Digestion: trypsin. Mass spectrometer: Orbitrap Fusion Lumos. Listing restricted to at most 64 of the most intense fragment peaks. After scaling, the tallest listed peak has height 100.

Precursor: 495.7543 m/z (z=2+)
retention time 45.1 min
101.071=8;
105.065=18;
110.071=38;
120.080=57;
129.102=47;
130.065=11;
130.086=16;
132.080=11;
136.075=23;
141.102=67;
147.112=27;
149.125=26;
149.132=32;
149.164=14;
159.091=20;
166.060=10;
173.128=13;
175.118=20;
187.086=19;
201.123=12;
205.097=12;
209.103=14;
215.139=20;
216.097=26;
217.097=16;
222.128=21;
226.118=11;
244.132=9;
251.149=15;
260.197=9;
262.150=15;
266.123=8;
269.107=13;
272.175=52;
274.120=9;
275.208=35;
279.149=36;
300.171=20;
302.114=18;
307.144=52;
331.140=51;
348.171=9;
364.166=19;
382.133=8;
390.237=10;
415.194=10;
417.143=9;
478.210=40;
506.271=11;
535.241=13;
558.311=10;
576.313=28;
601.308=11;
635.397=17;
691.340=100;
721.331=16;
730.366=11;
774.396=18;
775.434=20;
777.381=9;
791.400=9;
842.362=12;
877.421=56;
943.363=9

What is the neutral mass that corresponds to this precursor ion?
Applying (m/z − 1.00728) × 2 yields 989.494 Da.

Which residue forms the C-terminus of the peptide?
K (lysine).

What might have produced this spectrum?
LWDWDKK [99%]

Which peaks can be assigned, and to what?
129.102 (y1-H2O); 130.086 (y1-NH3); 147.112 (y1); 159.091 (imm. W); 272.175 (a2); 275.208 (y2); 300.171 (b2); 390.237 (y3); 415.194 (b3); 417.143 (DWD internal); 576.313 (y4); 691.340 (y5); 877.421 (y6)

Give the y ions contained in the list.
y1, y2, y3, y4, y5 and y6.